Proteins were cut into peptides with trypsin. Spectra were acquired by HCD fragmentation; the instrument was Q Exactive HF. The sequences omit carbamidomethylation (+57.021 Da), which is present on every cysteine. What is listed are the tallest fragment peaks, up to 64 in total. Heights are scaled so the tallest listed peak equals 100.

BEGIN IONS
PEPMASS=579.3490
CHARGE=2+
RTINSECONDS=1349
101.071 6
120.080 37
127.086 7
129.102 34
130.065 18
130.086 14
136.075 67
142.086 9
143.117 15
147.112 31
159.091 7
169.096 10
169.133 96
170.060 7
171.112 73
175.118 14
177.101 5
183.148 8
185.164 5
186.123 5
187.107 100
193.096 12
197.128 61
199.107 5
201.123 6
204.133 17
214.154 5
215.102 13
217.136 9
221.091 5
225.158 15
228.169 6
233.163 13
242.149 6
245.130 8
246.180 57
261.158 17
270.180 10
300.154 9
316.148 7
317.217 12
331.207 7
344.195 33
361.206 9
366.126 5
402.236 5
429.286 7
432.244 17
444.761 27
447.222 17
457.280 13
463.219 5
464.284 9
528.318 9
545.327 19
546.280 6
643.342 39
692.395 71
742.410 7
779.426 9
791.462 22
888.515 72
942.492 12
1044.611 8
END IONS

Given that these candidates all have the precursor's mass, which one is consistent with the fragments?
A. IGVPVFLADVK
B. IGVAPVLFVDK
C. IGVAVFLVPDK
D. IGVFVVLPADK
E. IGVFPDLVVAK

(A)
Matches among the b and y ions: 12 for A, 7 for B, 6 for C, 6 for D and 8 for E.

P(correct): 0.99
Annotation: {"120.080": "imm(F)", "129.102": "y1-H2O", "130.086": "y1-NH3", "143.117": "a2", "147.112": "y1", "171.112": "b2", "228.169": "y2-H2O", "246.180": "y2", "270.180": "b3", "300.154": "internal LAD", "344.195": "internal PVF", "361.206": "y3", "432.244": "y4", "444.761": "y8++", "447.222": "internal FLAD", "457.280": "internal PVFL", "528.318": "internal PVFLA", "545.327": "y5", "643.342": "internal PVFLAD", "692.395": "y6", "791.462": "y7", "888.515": "y8", "1044.611": "y10"}